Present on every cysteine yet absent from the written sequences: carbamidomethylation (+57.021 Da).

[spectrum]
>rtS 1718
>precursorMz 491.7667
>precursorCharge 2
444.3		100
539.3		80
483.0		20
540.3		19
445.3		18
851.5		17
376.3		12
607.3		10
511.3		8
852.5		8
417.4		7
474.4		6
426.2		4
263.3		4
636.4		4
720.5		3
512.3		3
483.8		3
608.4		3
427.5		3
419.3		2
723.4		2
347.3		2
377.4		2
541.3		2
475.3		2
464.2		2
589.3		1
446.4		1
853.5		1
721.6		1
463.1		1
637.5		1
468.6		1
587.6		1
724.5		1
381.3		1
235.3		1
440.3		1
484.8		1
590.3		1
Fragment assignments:
347.3	y(3)+ +SQI
444.3	y(4)+ +P
607.3	y(5)+ +Y
720.5	y(6)+ +L
263.3	b(2)+ +VY
376.3	b(3)+ +L
539.3	b(4)+ +Y
636.4	b(5)+ +P
723.4	b(6)+ +S
851.5	b(7)+ +Q
426.2	y(4)-H2O+
511.3	a(4)+
483.0	parent-H2O++
377.4	b(3)+ 13C
445.3	y(4)+ 13C
540.3	b(4)+ 13C
637.5	b(5)+ 13C
721.6	y(6)+ 13C
724.5	b(6)+ 13C
852.5	b(7)+ 13C
Rank 1: VYLYPSQI - near certain, 99%
Mods: none | Formula: C48H71N9O13 | Mass error: +1.7 ppm | Explained intensity: 88% | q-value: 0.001 | Source protein: Ribosomal_protein_l35a_-_putative (LINF_100005600, A0A6L0XP56) | Location: 137-144 | Measured neutral mass: 981.519 Da | Stretches of unproven order: V1-Y2

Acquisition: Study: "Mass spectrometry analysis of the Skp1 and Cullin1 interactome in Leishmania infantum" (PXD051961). This one is from Leishmania infantum. Affinity purification–mass spectrometry was used to define the interactomes of the Cullin-1-RING ligase components SKP1 and CUL1 in Leishmania infantum promastigotes. Lines expressing endogenously tagged 3xmyc-mCherry::SKP1 or 3xmyc-mCherry::CUL1 (three replicates each) were immunoprecipitated with anti-myc beads and compared to the untagged parental Cas9 T7 line (two replicates) as a negative control. Sample conditions: material: promastigote cells; genotype: 3xmyc-mCherry::CUL1 tagged; treatment: anti-myc pull-down, bait CUL1; extract: anti-myc immunoprecipitate, on-bead tryptic digest. Digest: trypsin. For these measurements the instrument was LTQ Orbitrap Velos and fragmentation was done by CID. Fragments were measured at unit resolution, so match them within 0.5 m/z.